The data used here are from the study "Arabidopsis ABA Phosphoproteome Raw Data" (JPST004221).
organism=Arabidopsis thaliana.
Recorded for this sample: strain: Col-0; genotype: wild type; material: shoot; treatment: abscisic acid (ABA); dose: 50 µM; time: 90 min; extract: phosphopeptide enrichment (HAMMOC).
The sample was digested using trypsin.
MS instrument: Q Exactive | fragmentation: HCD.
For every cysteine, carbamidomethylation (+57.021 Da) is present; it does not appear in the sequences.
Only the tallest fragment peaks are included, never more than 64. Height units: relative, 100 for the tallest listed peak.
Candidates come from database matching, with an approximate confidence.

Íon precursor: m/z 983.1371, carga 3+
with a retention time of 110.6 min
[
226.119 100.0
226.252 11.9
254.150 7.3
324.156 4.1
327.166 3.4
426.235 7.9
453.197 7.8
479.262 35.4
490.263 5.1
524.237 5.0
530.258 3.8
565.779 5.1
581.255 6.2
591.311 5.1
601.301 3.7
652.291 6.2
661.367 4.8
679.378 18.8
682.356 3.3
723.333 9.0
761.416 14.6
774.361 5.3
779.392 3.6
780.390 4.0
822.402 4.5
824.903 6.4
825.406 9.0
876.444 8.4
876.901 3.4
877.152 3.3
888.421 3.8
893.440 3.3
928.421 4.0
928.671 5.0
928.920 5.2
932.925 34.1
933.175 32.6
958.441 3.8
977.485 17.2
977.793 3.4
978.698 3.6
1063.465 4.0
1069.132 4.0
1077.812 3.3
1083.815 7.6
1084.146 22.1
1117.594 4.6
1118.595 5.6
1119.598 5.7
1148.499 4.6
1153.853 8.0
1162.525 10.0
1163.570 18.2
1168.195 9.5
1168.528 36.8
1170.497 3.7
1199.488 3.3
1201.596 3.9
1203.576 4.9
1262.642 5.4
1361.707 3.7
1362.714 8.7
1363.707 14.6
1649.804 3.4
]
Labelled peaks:
- y(4), 530.258
- y(6) +PF, 774.361
- y(7) +N, 888.421
- y(10) +DSL, 1203.576
Likeliest peptide: GHSYSEIINESVIESVDSLNPFM[Oxidation]HAR (confidence 60%); or other (confidence 40%)